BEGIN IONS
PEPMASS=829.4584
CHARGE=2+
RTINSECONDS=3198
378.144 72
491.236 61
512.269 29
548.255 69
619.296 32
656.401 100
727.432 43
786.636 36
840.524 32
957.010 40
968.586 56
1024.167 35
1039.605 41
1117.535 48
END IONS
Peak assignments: 656.401 is y6+, 727.432 is y7+ +A, 840.524 is y8+ +I, 968.586 is y10+ +GA, 1039.605 is y11+ +A, 378.144 is b3+ +[Formyl]-FAM, 491.236 is b4+ +L, 548.255 is b5+ +G, 619.296 is b6+ +A
Rank 1: [Formyl]-FAMLGAAGAIAPEILGK
Chance of being right: 90%
Close rivals: none close
Modified residues: formylation on the N-terminus
Formula: C76H124N18O21S
Theoretical neutral mass: 1656.8909 Da
Precursor mass error: +6.8 ppm
Share of listed intensity explained: 73%
Cleavages seen: 8 of 16
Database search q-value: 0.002
Stretches of unproven order: F1-M3, G8-A9, P12-K17

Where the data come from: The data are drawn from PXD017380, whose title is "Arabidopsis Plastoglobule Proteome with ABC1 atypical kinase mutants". The sample is from Arabidopsis thaliana. Experimental condition: strain: Col-0; time: 2.5 weeks growth; medium: soil, 16 hour photoperiod. The protease used was trypsin. The peptides were measured on Q Exactive.